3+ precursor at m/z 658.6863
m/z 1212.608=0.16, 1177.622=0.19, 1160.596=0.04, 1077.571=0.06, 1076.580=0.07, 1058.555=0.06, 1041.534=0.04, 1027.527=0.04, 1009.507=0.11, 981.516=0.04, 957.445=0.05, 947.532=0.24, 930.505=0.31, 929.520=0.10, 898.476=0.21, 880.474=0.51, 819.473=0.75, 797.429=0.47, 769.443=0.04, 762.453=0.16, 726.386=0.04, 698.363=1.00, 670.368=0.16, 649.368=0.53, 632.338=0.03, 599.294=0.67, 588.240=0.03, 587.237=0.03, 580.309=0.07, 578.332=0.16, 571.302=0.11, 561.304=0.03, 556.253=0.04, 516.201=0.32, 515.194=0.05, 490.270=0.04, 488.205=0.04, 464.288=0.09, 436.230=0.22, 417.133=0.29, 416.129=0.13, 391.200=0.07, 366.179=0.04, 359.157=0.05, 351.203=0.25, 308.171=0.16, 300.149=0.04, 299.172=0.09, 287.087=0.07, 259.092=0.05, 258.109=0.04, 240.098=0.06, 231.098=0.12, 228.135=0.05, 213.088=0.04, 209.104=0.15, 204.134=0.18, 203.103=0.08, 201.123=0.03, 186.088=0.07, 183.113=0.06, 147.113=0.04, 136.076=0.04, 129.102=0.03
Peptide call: AHVQYVVTEQGIANLFGK
Probability correct: 0.99
Modifications: none | Molecular formula: C90H140N24O26 | Calculated mass: 1973.0371 Da | Precursor mass error: +0.0 ppm | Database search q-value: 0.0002 | From protein: Uncharacterized protein LOC113494683 (LOC113494683, A0A7E5VKR0) | Residues: 426-443 | Species: Trichoplusia ni
Peak assignments:
- y1-H2O, 129.102
- Y immonium, 136.076
- y1, 147.113
- int(VT-H2O), 183.113
- int(QG), 186.088
- int(VT), 201.123
- int(TE-CO), 203.103
- y2, 204.134
- b2, 209.104
- int(TE-H2O), 213.088
- int(VQ), 228.135
- int(TE), 231.098
- int(EQ-H2O), 240.098
- int(EQ), 258.109
- int(QGI), 299.172
- b5^2, 300.149
- b3, 308.171
- y3, 351.203
- int(TEQ), 359.157
- int(VQY), 391.200
- b4, 436.230
- y4, 464.288
- int(VQYV), 490.270
- y5-NH3, 561.304
- a5, 571.302
- y5, 578.332
- y11-H2O^2, 580.309
- b5, 599.294
- y6-NH3, 632.338
- y6, 649.368
- a6, 670.368
- b6, 698.363
- y7, 762.453
- b7, 797.429
- y8, 819.473
- b8-H2O, 880.474
- b8, 898.476
- y9-NH3, 930.505
- y9, 947.532
- b9-H2O, 1009.507
- b9, 1027.527
- y10-H2O, 1058.555
- y10, 1076.580
- y11-NH3, 1160.596
- y11, 1177.622
- b11, 1212.608

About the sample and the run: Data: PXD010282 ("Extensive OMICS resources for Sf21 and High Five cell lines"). Species in the dataset: Spodoptera frugiperda and Trichoplusia ni. Recorded for this sample: strain: High Five; material: cells; extract: tryptic peptides, high pH reversed-phase prefractionated; method: MaxQuant Andromeda peak list, HCD FTMS. The peptides result from digestion with trypsin. Processing: isotope clusters collapsed and converted to charge 1; other peaks left as measured.